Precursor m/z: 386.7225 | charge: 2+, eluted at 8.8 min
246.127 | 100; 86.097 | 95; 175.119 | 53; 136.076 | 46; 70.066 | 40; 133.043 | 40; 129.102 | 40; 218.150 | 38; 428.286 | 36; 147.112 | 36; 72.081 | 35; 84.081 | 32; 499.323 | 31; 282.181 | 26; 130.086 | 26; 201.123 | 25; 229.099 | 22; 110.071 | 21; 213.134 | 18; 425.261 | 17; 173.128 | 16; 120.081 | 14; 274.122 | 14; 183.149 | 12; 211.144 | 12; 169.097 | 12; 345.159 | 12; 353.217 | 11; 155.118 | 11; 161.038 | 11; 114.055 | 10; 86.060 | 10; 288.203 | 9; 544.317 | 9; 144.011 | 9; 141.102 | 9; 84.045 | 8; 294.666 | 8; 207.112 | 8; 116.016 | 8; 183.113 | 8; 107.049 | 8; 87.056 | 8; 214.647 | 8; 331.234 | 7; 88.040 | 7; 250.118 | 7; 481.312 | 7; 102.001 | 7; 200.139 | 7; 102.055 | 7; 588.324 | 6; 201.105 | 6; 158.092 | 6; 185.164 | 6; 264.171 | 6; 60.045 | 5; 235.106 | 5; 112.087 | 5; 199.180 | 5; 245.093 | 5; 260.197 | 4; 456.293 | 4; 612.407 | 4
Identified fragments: y1+ at 147.11 | y2+ at 260.20 | y4+ at 428.29 | y4++ at 214.65 | b3+ at 345.16 | y1-H2O+ at 129.10 | y1-NH3+ at 130.09 | int(API) at 282.18 | P immonium at 70.07 | K-NH3 immonium at 84.08 | L/I immonium at 86.10 | C(cam) immonium at 133.04
Sequences that fit:
#1 LAC(+57.02)APIK - uncertain, 50%
#2 LC(+57.02)AAPIK - outside chance, 10%
#3 PLAAC(+57.02)IK - outside chance, 10%
#4 anything else - outside chance, 30%
Precursor neutral mass: 771.430 Da

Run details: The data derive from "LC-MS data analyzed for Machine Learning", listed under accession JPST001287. The specimen is from Mus musculus. Cleaved with trypsin. The spectra were recorded on Q Exactive.